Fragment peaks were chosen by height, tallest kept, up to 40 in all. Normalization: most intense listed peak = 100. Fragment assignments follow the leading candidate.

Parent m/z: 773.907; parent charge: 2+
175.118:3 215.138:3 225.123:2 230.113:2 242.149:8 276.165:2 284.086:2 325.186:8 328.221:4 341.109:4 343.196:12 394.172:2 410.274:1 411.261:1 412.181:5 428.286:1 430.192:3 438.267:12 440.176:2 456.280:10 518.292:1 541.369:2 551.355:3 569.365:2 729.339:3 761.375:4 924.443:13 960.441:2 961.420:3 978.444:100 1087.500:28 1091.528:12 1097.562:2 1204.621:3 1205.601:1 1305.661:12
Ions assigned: 175.118: y1 +R, 978.444: y9, 1091.528: y10 +I, 1204.621: y11 +L, 1305.661: y12 +T, 242.149: b2 +IQ, 343.196: b3 +T, 456.280: b4 +L, 569.365: b5 +I, 960.441: y9-18, 961.420: y9-17, 225.123: b2-17, 325.186: b3-18, 438.267: b4-18, 551.355: b5-18, 428.286: a4, 541.369: a5, 215.138: int TL, 230.113: int QT, 328.221: int TLI
Rank 1: IQTLIPTSSETNSR
Est. probability: 90%
Chemical formula: C64H111N19O25 | Calculated monoisotopic mass: 1545.7999 Da | Share of listed intensity explained: 73% | Backbone bonds with an ion: 5 of 13 | Protein match: Outer kinetochore KNL1 complex subunit KNL1 (KNL1, Q8NG31) | Position in protein: 317-330 | Protein's organism: Homo sapiens | Stretches of unproven order: I1-Q2, P6-S13

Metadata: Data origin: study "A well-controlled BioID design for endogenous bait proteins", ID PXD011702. Sampled organism(s): Homo sapiens. Conditions of this sample: strain: HCT116; material: cells; treatment: doxorubicin and biotin; dose: doxorubicin 1 µM; biotin 50 µM; time: 24 h; medium: McCoy's 5A with dialyzed FBS; extract: streptavidin enrichment of biotinylated proteins. The proteins had been digested by trypsin. Mass spectrometer used: Q Exactive. Where isotope peaks gave a fragment's charge, it was converted to its singly charged m/z.